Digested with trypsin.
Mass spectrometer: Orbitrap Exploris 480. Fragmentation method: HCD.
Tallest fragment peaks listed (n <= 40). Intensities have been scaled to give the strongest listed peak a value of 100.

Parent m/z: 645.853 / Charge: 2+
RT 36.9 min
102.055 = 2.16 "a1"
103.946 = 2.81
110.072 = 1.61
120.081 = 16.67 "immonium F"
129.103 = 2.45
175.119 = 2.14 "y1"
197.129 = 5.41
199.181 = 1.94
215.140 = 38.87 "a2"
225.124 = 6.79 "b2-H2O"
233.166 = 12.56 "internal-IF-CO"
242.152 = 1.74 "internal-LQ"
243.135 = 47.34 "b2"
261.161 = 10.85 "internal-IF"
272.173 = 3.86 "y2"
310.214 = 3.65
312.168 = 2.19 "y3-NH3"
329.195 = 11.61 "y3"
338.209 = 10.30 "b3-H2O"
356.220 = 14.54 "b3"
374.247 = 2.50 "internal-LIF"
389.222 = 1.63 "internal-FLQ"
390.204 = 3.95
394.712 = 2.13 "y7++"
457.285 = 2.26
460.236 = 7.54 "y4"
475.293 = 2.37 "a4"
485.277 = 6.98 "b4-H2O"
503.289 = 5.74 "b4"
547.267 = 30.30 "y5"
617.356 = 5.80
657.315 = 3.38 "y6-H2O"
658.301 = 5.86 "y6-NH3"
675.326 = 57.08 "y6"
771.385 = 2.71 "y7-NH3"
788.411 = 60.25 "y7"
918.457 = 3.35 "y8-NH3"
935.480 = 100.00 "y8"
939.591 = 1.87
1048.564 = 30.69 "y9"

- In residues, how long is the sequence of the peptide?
  The peptide is 11 residues long.

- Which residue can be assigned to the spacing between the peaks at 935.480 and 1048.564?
  The peaks are 113.084 apart, matching leucine or isoleucine (L/I) with residue mass 113.084.

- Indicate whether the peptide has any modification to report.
  None.

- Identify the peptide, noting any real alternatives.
  ELIFLQSMGPR
Confidence: firm

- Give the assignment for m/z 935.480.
  m/z 935.480 = y8; the last 8 residues (FLQSMGPR), charge 1+.

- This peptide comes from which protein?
  Phenylacetate-coenzyme A ligase, putative (DVU_3253, Q726B2, Nitratidesulfovibrio vulgaris), residues 74 to 84.